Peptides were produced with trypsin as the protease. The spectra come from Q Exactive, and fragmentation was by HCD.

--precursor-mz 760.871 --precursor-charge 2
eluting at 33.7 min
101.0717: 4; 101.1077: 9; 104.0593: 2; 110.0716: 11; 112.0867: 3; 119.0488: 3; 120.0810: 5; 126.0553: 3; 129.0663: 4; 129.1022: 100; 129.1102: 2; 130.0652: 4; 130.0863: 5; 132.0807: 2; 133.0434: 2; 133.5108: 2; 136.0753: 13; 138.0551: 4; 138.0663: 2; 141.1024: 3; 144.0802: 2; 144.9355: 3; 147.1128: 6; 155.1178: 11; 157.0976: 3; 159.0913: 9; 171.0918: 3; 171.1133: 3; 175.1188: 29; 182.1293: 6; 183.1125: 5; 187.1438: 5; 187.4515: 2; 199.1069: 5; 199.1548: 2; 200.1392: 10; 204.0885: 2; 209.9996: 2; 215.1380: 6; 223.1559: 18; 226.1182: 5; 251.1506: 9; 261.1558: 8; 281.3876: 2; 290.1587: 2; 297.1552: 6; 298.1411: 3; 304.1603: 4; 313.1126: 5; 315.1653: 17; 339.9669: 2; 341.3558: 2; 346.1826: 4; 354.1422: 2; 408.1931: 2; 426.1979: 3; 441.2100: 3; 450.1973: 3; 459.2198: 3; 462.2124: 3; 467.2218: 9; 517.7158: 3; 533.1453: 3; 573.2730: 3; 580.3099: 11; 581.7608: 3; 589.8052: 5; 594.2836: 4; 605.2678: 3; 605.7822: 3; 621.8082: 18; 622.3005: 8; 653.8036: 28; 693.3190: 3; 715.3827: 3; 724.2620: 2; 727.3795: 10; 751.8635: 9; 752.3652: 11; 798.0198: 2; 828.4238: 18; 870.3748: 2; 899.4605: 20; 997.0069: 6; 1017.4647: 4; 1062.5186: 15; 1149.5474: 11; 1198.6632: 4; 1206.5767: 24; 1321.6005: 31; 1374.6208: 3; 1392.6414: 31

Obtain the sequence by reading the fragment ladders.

With a charge of 2+, the precursor at m/z 760.871 amounts to 1519.727 Da as a neutral molecule.

y series, read from the C-terminus, beginning at water plus a proton (19.018):
y1 175.1188: +156.1010 = R
y2 304.1603: +129.0415 = E
y3 467.2218: +163.0615 = Y
y4 580.3099: +113.0881 = L/I
y5 727.3795: +147.0696 = F
y6 828.4238: +101.0443 = T
y7 899.4605: +71.0367 = A
y8 1062.5186: +163.0581 = Y
y9 1149.5474: +87.0288 = S
y10 1206.5767: +57.0293 = G
y11 1321.6005: +115.0238 = D
y12 1392.6414: +71.0409 = A
Gap between the last y ion and the whole peptide (MH+): 128.09 = K

Starting from a proton (1.007), the b series reads from the N-terminus:
b2 200.1392: +199.1319 = a gap that may be A + K (this step gives no order)
b3 315.1653: +115.0261 = D
b5 459.2198: +144.0545 = a gap that may be G + S (this step gives no order)
b7 693.3190: +234.0992 = a gap that may be A + Y, or F + S, or H + P (this step gives no order)

matched_peptide = KADGSYATFLYER; calculated_mass = 1519.731 Da. The masses do not tell L from I, so that choice is not read from the ladders.

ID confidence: very high
Ion assignments: 101.1077 a1, 112.0867 immonium R-NH3, 120.0810 immonium F, 136.0753 immonium Y, 175.1188 y1, 182.1293 b2-H2O, 183.1125 b2-NH3, 200.1392 b2, 297.1552 b3-H2O, 298.1411 b3-NH3, 304.1603 y2, 315.1653 b3, 441.2100 b5-H2O, 450.1973 y3-NH3, 459.2198 b5, 462.2124 b9-H2O(2+), 467.2218 y3, 580.3099 y4, 693.3190 b7, 727.3795 y5, 751.8635 precursor-H2O(2+), 752.3652 precursor-NH3(2+), 828.4238 y6, 899.4605 y7, 1062.5186 y8, 1149.5474 y9, 1206.5767 y10, 1321.6005 y11, 1374.6208 y12-H2O, 1392.6414 y12